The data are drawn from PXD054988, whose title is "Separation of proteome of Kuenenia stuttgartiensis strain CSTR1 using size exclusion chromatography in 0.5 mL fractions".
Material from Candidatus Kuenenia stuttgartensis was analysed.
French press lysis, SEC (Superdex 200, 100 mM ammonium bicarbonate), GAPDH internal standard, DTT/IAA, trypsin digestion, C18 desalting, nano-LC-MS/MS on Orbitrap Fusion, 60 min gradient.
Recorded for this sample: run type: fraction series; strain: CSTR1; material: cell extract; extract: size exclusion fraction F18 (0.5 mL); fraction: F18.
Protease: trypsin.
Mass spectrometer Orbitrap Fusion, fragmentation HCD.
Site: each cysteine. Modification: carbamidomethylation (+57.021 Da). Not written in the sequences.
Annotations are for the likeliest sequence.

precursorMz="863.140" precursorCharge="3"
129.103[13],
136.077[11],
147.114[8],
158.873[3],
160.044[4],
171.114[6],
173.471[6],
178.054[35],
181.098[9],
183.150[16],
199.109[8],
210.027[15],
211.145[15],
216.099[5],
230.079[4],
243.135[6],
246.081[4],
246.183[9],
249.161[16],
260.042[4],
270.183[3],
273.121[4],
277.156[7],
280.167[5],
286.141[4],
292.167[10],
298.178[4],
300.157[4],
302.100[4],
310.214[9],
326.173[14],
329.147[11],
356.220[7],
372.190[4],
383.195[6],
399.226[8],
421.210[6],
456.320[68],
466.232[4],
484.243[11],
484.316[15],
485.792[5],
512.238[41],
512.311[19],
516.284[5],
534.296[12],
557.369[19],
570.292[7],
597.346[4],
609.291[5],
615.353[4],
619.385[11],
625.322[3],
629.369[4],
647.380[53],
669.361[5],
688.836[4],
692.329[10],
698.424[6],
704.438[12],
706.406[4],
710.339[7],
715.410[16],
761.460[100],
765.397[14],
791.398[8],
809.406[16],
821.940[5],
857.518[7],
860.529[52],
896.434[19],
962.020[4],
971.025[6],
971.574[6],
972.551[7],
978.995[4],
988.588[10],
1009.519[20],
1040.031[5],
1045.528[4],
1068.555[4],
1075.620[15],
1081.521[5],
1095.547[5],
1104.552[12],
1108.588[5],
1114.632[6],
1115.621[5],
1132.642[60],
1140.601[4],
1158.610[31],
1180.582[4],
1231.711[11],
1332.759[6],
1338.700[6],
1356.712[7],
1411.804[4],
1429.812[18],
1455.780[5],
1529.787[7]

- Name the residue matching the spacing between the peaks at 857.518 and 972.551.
  They sit 115.033 apart, and that matches aspartate (D) (residue mass 115.027).

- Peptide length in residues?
  It contains 24 residues.

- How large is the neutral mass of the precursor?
  Evaluating 3 × (m/z − 1.00728) gives 2586.398 Da.

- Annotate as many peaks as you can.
  129.103  y1-H2O
136.077  Y immonium
147.114  y1
171.114  PT-CO internal
181.098  PT-H2O internal
183.150  LP-CO internal
199.109  PT internal
211.145  LP internal
216.099  SQ internal
243.135  EL internal
246.183  y2
270.183  y5-H2O(2+)
273.121  GSQ internal
280.167  PTV-H2O internal
286.141  IDG internal
292.167  b2
298.178  PTV internal
302.100  DGE internal
310.214  PLV internal
326.173  PID internal
356.220  ELL internal
372.190  VGSQ internal
383.195  PIDG internal
421.210  b3
456.320  y4
484.316  KELL internal
485.792  y9-H2O(2+)
512.238  PIDGE internal
516.284  b4-H2O
534.296  b4
557.369  y5
570.292  PTVGSQ internal
609.291  PIDGEP internal
619.385  a5
629.369  b5-H2O
647.380  b5
704.438  y6
706.406  y14-H2O(2+)
715.410  y14(2+)
761.460  y7
857.518  b7
860.529  y8
962.020  y19-H2O(2+)
971.025  y19(2+)
972.551  b8
988.588  y9
1075.620  y10
1114.632  y11-H2O
1115.621  y11-NH3
1132.642  y11
1140.601  b10-H2O
1158.610  b10
1231.711  y12
1332.759  y13
1338.700  b12-H2O
1356.712  b12
1411.804  y14-H2O
1429.812  y14
1455.780  b13

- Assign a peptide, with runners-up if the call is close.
  YKELLPIDGEPTVGSQVGFTPLVK [confident]

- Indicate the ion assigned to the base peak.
  Identity of m/z 761.460: y7 - the last 7 residues (GFTPLVK), charge 1+.

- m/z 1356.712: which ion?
  That peak, m/z 1356.712, is b12: the first 12 residues (YKELLPIDGEPT), charge 1+.

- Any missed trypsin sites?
  Uncut after K2; total 1.